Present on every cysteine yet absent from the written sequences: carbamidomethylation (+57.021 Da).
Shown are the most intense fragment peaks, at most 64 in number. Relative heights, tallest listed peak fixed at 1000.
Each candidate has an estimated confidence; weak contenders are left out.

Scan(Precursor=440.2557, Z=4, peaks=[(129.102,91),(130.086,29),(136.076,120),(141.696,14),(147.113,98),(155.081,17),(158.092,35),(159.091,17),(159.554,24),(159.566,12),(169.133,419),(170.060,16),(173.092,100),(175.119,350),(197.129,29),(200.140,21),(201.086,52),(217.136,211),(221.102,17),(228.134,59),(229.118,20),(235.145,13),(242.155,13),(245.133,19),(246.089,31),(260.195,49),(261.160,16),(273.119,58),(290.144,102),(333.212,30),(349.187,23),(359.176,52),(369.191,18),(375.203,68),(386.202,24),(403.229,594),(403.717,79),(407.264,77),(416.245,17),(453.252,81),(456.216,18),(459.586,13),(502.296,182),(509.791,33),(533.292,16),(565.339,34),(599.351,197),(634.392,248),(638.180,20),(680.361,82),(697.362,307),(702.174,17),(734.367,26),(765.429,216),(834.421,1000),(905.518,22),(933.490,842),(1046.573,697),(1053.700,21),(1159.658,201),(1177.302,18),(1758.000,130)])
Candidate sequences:
* RPDSLQHVLLPVLDR (confidence 0.99)
Modifications: none; Chemical formula: C78H132N24O22; Calculated monoisotopic mass: 1756.9948 Da; Precursor error: -0.6 ppm; Cleavages seen: 11 of 14; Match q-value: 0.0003; Measured neutral mass: 1756.994 Da; Order not fixed by the main ion series: R1-D3, L5-Q6
What each peak is:
- 175.119: y1
- 290.144: y2
- 403.229: y3
- 502.296: y4
- 599.351: y5
- 369.191: b3
- 456.216: b4
- 697.362: b6
- 349.187: b6(2+)
- 834.421: b7
- 933.490: b8
- 1046.573: b9
- 1159.658: b10
- 158.092: y1-NH3
- 273.119: y2-NH3
- 386.202: y3-NH3
- 1758.000: p
- 169.133: internal PV-CO
- 197.129: internal PV
- 229.118: internal LD

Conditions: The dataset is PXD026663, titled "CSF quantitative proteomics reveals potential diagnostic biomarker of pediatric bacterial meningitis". The origin of the sample is Homo sapiens. Conditions of this sample: material: cerebrospinal fluid. The protease here was trypsin. Mass spectrometer used: Q Exactive. Fragment m/z values are singly charged equivalents where a charge could be assigned, and as recorded otherwise.